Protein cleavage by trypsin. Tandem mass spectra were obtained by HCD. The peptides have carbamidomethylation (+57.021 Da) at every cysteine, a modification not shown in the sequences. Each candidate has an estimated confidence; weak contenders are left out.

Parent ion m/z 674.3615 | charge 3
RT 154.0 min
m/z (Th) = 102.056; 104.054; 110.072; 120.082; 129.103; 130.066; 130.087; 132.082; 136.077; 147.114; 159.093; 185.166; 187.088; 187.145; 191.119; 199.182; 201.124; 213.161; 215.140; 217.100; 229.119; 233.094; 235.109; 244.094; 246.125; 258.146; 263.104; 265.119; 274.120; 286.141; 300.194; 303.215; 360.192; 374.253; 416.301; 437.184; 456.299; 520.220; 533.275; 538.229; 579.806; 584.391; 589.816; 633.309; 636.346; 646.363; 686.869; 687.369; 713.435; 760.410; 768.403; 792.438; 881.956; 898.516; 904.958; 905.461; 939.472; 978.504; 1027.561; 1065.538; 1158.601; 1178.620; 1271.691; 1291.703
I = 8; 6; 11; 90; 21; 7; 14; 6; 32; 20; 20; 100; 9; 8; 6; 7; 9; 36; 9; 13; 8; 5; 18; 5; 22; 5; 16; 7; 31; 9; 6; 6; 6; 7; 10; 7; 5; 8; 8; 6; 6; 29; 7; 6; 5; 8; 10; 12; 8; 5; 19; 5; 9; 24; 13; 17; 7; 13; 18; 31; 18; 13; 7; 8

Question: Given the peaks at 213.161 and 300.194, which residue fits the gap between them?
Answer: A residue mass of 87.032, that of serine (S), matches the observed gap of 87.033.

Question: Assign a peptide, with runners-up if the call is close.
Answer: LVSWYTLMEGQEPIARK - 0.99

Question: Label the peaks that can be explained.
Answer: E immonium = 102.06, M immonium = 104.05, y1-H2O = 129.10, y1-NH3 = 130.09, Y immonium = 136.08, y1 = 147.11, W immonium = 159.09, a2 = 185.17, int(TL-CO) = 187.15, b2 = 213.16, int(TL) = 215.14, int(SW-CO) = 246.13, int(YT) = 265.12, int(SW) = 274.12, b3 = 300.19, y2 = 303.22, y3 = 374.25, int(SWY) = 437.18, int(SWYT) = 538.23, y10++ = 579.81, y5 = 584.39, y11++ = 636.35, y12++ = 686.87, y12++ iso1 = 687.37, y6 = 713.44, y13++ = 768.40, y8 = 898.52, y15++ = 904.96, y15++ iso1 = 905.46, y9 = 1027.56, y10 = 1158.60, y11 = 1271.69

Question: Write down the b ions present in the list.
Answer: b2 and b3.

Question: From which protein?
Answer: Ubiquitin carboxyl-terminal hydrolase 15 (USP15, Q9Y4E8), residues 100 to 116.

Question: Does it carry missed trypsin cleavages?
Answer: Missed cleavage count: 1; located after R16.